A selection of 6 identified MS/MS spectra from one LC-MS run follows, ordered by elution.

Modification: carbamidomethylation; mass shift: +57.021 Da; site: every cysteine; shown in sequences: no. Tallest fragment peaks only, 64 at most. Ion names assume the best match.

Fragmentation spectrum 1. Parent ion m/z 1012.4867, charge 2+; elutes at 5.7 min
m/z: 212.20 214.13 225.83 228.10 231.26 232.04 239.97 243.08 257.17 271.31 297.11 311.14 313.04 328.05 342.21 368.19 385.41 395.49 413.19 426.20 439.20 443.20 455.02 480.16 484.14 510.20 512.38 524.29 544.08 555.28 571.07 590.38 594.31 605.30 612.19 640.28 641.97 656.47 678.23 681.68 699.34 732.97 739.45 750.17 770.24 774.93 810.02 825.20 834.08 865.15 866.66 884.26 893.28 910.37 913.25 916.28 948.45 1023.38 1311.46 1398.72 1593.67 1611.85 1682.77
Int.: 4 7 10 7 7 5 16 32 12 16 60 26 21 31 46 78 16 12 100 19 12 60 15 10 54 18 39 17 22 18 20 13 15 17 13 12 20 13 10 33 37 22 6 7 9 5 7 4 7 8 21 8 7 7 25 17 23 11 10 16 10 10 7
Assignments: b6 at 413.19, y5 at 443.20, b7 at 484.14, b5 at 342.21, y9 at 699.34, a4 at 243.08, y4-H2O at 328.05, y26²⁺ at 913.25, y27²⁺ at 948.45, y5-NH3 at 426.20, b8 at 555.28, y20 at 1398.72, y19²⁺ at 656.47, y23-H2O at 1593.67, y23 at 1611.85, y19 at 1311.46, y10 or b11 at 770.24, y12 at 884.26, y2-H2O at 214.13, y24 at 1682.77
Putative peptide: GAAAAAAAASGAAGGGGGGAGAGAPGGGR (almost certain, 99%)
PTMs: none | Share of listed intensity explained: 43% | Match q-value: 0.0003

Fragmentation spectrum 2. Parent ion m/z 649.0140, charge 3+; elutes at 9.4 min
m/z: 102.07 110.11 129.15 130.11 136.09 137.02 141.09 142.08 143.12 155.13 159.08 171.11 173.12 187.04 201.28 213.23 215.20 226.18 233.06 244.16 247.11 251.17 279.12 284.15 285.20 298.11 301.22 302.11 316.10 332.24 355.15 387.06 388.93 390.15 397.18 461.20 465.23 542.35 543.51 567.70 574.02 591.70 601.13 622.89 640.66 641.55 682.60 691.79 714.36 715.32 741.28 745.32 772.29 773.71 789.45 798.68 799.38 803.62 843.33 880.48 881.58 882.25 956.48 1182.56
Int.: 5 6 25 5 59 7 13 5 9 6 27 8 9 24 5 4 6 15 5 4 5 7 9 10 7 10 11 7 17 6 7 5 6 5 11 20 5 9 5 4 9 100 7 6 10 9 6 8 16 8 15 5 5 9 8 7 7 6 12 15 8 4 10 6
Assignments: y11²⁺ at 591.70, Imm-Y at 136.09, a2 at 159.08, y1-H2O at 129.15, b2 at 187.04, y13³⁺ at 461.20, y7 at 714.36, y2-H2O at 226.18, y16²⁺ at 880.48, y14²⁺ at 741.28, y8 or b8-H2O at 843.33, y3 at 301.22, y12²⁺ at 640.66, y3-NH3 at 284.15, y9 at 956.48, y5 at 542.35, y13²⁺ at 691.79, y15-H2O²⁺ at 789.45, y7 13C at 715.32, y15²⁺ at 798.68, y4²⁺ at 215.20, b4 at 465.23, y2 at 244.16
Putative peptide: GEYDVTVPKLEGDLKGPK (almost certain, 99%)
PTMs: none | Share of listed intensity explained: 60% | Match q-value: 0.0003

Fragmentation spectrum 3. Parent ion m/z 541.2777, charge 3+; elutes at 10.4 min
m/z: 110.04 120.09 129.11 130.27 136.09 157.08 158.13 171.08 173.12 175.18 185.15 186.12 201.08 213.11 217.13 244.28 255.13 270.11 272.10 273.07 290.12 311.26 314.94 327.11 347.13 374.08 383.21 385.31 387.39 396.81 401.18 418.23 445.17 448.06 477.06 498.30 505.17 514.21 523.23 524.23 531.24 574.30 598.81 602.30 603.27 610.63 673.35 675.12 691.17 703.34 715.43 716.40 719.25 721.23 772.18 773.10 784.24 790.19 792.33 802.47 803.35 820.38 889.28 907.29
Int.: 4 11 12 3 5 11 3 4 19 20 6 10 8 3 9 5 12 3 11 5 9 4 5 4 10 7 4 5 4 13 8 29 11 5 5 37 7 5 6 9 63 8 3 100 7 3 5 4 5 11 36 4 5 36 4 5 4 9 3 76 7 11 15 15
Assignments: y5 at 602.30, y7 at 802.47, y4 at 531.24, b7 at 721.23, y6 at 715.43, y3 at 418.23, y1 at 175.18, b9 at 907.29, y1-H2O at 157.08, Imm-F at 120.09, b8 at 820.38, y13²⁺ or b7-H2O at 703.34, y2-H2O at 272.10, b9-H2O²⁺ at 445.17, b2 at 217.13, y2 at 290.12, b6 at 574.30, y3-NH3 at 401.18, y5 13C at 603.27, y6 13C at 716.40
Putative peptide: TDGKGDFVSLALQDR (almost certain, 99%)
PTMs: none | Share of listed intensity explained: 61% | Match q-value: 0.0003

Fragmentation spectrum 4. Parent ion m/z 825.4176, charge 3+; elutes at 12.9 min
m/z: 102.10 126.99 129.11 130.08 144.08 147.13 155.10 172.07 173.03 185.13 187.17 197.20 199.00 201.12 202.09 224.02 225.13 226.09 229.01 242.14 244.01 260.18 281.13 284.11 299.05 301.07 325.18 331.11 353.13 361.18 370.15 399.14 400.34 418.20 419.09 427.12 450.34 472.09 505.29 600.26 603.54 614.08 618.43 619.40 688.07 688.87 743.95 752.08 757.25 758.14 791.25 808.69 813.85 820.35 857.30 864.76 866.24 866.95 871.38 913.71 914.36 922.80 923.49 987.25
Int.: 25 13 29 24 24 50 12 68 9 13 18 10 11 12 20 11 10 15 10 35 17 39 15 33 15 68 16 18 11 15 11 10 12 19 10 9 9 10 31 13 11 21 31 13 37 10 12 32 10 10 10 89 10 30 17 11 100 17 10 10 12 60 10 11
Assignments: y16²⁺ at 866.24, y15²⁺ at 808.69, b2 at 172.07, b3 at 301.07, y17²⁺ at 922.80, y1 at 147.13, y2 at 260.18, y13²⁺ at 688.07, y2-H2O at 242.14, b3-NH3 at 284.11, y14²⁺ at 752.08, y5 at 505.29, y6 at 618.43, y8 at 820.35, y1-H2O at 129.11, a2 at 144.08, y4 at 418.20, y3 at 361.18, y6 13C at 619.40, b4-H2O at 370.15, y18²⁺ at 987.25, b16²⁺ at 871.38
Putative peptide: NGESNELDLQGIRIDSDISGTLK (almost certain, 99%)
PTMs: none | Share of listed intensity explained: 60% | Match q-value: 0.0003

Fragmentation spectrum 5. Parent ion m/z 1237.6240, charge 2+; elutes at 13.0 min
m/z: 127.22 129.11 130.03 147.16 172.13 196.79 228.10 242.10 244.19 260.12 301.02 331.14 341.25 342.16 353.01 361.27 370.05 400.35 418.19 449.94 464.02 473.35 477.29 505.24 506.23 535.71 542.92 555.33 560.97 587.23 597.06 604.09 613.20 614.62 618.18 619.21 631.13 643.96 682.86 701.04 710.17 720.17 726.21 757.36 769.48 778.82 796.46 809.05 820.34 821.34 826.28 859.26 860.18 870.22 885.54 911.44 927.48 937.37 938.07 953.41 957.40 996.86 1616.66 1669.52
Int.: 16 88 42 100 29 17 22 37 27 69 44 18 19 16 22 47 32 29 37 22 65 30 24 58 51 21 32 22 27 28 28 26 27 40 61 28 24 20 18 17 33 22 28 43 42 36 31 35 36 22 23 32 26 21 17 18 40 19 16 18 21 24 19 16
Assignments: y1 at 147.16, y1-H2O at 129.11, y2 at 260.12, y6 at 618.18, y5 at 505.24, y3 at 361.27, b3 at 301.02, y2-H2O at 242.10, y4 at 418.19, y8 at 820.34, b8 at 859.26, b4-H2O at 370.05, b2 at 172.13, b7-H2O at 726.21, y6 13C at 619.21, b6-H2O at 613.20, b6 at 631.13, y8 13C at 821.34
Putative peptide: NGESNELDLQGIRIDSDISGTLK (almost certain, 99%)
PTMs: none | Share of listed intensity explained: 40% | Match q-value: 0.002

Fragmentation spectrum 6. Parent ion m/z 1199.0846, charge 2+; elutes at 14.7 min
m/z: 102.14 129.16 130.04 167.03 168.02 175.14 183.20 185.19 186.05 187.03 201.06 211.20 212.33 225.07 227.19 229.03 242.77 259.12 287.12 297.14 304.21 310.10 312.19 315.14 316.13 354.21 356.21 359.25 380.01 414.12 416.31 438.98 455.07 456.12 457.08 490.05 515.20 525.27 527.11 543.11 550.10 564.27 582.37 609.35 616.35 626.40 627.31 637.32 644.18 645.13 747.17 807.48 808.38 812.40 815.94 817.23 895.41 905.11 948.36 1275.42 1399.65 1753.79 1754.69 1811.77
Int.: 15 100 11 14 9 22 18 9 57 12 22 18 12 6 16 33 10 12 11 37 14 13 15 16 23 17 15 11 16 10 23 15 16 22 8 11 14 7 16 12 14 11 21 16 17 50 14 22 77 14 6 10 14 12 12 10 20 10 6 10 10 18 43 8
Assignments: b6 at 644.18, b6-H2O at 626.40, b2 at 229.03, y1 at 175.14, y4 at 637.32, a2 at 201.06, b2-H2O at 211.20, y14 at 1753.79, a6 at 616.35, a1 at 102.14, b6 13C at 645.13, a5 at 515.20, y2 at 304.21, b5 at 543.11, y3 at 490.05, y2-NH3 at 287.12, y6 at 807.48, b5-H2O at 525.27
Putative peptide: EVEGKTPEEVIEYSAVFWER (highly likely, 90%)
PTMs: none | Share of listed intensity explained: 33% | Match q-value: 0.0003

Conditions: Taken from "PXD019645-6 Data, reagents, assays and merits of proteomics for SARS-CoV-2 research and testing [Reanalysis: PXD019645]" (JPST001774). The data also support Vero E6 genome annotation and spectral libraries for DIA and PRM assays of viral proteins. enzyme=trypsin. Instrument = Orbitrap Fusion Lumos. Fragment tolerance: 0.5 m/z.